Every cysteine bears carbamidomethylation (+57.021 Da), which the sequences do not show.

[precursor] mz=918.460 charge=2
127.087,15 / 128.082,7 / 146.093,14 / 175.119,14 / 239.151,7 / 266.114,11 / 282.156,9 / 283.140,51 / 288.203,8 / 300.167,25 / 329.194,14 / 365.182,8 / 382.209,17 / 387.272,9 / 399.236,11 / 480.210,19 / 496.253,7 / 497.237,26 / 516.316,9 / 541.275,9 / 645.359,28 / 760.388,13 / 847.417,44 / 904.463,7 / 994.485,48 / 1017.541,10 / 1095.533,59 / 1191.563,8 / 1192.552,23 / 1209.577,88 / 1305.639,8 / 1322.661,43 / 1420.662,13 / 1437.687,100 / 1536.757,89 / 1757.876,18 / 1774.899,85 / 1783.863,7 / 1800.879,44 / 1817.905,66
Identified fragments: y1 +R = 175.119, y2 +L = 288.203, y3 +V = 387.272, y4 +E = 516.316, y5 +E = 645.359, y6 +D = 760.388, y7 +S = 847.417, y8 +F = 994.485, y9 +T = 1095.533, y10 +N = 1209.577, y11 +L = 1322.661, y12 +D = 1437.687, y13 +V = 1536.757, b2 +QK(+43.01) = 300.167, b3 +V = 399.236, b10 = 1191.563, y10-NH3 = 1192.552, y11-NH3 = 1305.639, y12-NH3 = 1420.662, b2-H2O = 282.156, b2-NH3 = 283.140, b3-NH3 = 382.209, b4-H2O = 496.253, b4-NH3 = 497.237
Possible sequences:
1) QK(+43.01)VDLNTFSDEEVLR | 0.90
Calculated monoisotopic mass: 1834.9061 Da
Neutral mass: 1834.905 Da
Residues the ladder does not order: Q1-K2

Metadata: The origin of the sample is Enterobacter cloacae. Sample details: strain: ATCC 23355; material: cell lysate; extract: streptavidin enrichment of click-labelled proteins. Peptides were produced with trypsin as the protease. MS/MS acquired on Q Exactive Plus. The software merged each recognised isotope cluster into one peak at charge 1.